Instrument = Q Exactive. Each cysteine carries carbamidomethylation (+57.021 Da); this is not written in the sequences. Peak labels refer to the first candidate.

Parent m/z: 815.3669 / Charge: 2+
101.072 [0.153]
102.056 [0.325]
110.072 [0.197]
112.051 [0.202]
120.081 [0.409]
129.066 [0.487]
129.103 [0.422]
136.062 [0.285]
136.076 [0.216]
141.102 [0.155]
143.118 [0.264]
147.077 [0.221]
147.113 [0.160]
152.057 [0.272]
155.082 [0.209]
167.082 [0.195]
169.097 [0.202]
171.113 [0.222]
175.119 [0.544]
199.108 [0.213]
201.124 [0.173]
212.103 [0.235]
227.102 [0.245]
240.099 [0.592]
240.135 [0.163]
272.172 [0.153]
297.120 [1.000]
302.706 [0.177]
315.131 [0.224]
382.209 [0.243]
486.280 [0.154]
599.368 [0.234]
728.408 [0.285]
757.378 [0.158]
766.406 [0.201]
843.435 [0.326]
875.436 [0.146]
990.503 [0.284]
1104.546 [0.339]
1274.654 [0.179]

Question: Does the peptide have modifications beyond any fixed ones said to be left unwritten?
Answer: Yes, record phosphorylation on S12.

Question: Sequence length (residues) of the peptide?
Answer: Its length is 13 residues.

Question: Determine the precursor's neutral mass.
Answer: (m/z − 1.00728) × 2 = 1628.719 Da.

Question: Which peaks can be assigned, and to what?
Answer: 101.072 is imm. Q; 102.056 is a1; 120.081 is imm. F; 129.103 is y1-H2O; 143.118 is internal GL-CO; 147.113 is y1; 171.113 is internal GL; 240.099 is b2-H2O; 297.120 is b3-H2O; 315.131 is b3; 486.280 is y4-H3PO4; 599.368 is y5-H3PO4; 728.408 is y6-H3PO4; 766.406 is precursor-H3PO4(2+); 843.435 is y7-H3PO4; 990.503 is y8-H3PO4; 1104.546 is y9-H3PO4; 1274.654 is y11-H3PO4

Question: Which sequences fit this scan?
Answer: EQGLNFDELRNS[+79.9663]K
Match probability: 99%

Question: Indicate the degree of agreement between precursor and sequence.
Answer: Compared with the calculated m/z (815.3671), the error amounts to -0.2 ppm.

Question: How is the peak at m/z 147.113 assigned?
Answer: That's y1 at m/z 147.113, in other words the last residue (K), charge 1+.

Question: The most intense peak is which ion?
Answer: The ion observed at m/z 297.120 is b3-H2O. It represents the first 3 residues (EQG), charge 1+ after loss of water.